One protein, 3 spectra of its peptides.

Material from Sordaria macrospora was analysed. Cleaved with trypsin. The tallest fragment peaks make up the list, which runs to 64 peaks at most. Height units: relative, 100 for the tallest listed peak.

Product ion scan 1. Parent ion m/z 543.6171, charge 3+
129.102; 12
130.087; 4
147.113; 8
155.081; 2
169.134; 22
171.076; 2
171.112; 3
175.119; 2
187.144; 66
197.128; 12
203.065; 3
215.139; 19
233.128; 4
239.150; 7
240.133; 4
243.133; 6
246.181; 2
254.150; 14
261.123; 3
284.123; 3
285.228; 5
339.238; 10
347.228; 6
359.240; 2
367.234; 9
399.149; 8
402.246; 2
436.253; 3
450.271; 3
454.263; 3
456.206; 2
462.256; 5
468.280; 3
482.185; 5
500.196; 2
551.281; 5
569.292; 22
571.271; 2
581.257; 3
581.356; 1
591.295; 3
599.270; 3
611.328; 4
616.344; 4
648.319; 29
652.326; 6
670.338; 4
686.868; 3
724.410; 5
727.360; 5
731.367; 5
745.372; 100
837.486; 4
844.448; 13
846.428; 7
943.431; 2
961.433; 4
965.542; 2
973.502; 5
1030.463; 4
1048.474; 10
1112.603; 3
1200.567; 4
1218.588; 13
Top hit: TLPVGLSDTPGEDTVK
Assignment confidence: firm
Assignments:
- 129.102: y1-18
- 130.087: y1-17
- 147.113: y1
- 155.081: PG internal
- 171.112: GL internal
- 187.144: a2
- 197.128: b2-18
- 203.065: SD internal
- 215.139: b2
- 246.181: y2
- 254.150: PVG internal
- 284.123: PGE internal
- 347.228: y3
- 367.234: LPVG internal
- 399.149: PGED internal
- 450.271: b5-18
- 454.263: PVGLS internal
- 462.256: y4
- 468.280: b5
- 500.196: PGEDT internal
- 569.292: PVGLSD internal
- 581.356: b6
- 591.295: y5
- 599.270: PGEDTV internal
- 648.319: y6
- 727.360: y7-18
- 745.372: y7
- 846.428: y8
- 943.431: y9-18
- 961.433: y9
- 1030.463: y10-18
- 1048.474: y10
- 1200.567: y12-18
- 1218.588: y12

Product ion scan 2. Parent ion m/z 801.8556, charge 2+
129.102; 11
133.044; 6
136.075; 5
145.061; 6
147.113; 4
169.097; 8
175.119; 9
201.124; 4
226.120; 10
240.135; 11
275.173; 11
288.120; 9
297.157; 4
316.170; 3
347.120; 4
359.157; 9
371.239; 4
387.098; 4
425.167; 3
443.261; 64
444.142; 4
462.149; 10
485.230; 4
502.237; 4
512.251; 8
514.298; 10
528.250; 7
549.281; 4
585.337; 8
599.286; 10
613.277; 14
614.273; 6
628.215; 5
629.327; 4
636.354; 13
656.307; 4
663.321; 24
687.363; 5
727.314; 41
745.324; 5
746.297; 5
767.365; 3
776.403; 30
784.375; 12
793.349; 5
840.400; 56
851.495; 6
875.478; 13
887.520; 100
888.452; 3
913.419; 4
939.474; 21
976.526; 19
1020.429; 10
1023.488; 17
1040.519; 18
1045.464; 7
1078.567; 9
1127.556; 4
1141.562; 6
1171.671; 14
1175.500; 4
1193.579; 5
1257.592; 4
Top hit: SGSDDTTVINGM(ox)YAR
Assignment confidence: firm
Assignments:
- 136.075: imm(Y)
- 145.061: b2
- 175.119: y1
- 347.120: b4
- 444.142: b5-18
- 462.149: b5
- 512.251: y9-17^2
- 549.281: y5-64
- 613.277: y5
- 663.321: y6-64
- 727.314: y6
- 776.403: y7-64
- 793.349: precursor-17^2
- 840.400: y7
- 875.478: y8-64
- 939.474: y8
- 976.526: y9-64
- 1023.488: y9-17
- 1040.519: y9
- 1141.562: y10

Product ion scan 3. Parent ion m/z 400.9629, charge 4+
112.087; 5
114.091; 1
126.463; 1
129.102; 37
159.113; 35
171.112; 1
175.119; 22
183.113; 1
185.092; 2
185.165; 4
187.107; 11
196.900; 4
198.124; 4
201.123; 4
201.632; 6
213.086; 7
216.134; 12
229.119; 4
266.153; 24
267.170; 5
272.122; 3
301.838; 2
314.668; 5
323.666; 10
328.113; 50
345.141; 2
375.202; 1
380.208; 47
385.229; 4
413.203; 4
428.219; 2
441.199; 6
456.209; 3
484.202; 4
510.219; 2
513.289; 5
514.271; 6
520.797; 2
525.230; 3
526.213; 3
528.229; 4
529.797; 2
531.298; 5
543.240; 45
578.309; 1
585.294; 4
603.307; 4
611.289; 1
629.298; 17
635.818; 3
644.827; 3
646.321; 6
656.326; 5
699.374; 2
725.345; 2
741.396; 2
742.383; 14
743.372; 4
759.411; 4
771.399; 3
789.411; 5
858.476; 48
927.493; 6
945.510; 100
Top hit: SKPDDLSVLDEARR
Assignment confidence: firm
Assignments:
- 112.087: imm(R-17)
- 159.113: SV-28 internal
- 175.119: y1
- 183.113: LS-18 internal
- 185.092: PD-28 internal
- 187.107: SV internal
- 198.124: b2-18
- 201.123: LS internal
- 201.632: y3^2
- 213.086: PD internal
- 216.134: b2
- 229.119: DL internal
- 266.153: y4^2
- 272.122: b5^2
- 323.666: y5^2
- 328.113: PDD internal
- 380.208: y6^2
- 385.229: y3-17
- 413.203: b8-17^2
- 428.219: b4
- 441.199: PDDL internal
- 456.209: KPDD internal
- 513.289: y4-18
- 514.271: y4-17
- 520.797: y9-18^2
- 525.230: b5-18
- 526.213: b5-17
- 528.229: PDDLS internal
- 529.797: y9^2
- 531.298: y4
- 543.240: b5
- 578.309: y10-18^2
- 629.298: y5-17
- 635.818: b12^2
- 644.827: y11^2
- 646.321: y5
- 656.326: b6
- 725.345: b7-18
- 741.396: y6-18
- 742.383: y6-17
- 759.411: y6
- 858.476: y7
- 927.493: y8-18
- 945.510: y8

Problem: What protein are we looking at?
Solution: Casein kinase II subunit beta (SMACR_00700, A0A8S8ZY03).

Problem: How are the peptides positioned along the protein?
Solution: TLPVGLSDTPGEDTVK (150-165), SGSDDTTVINGMYAR (221-235), SKPDDLSVLDEARR (271-284).

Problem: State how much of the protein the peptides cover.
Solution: 45 of 333 residues, which is 14%.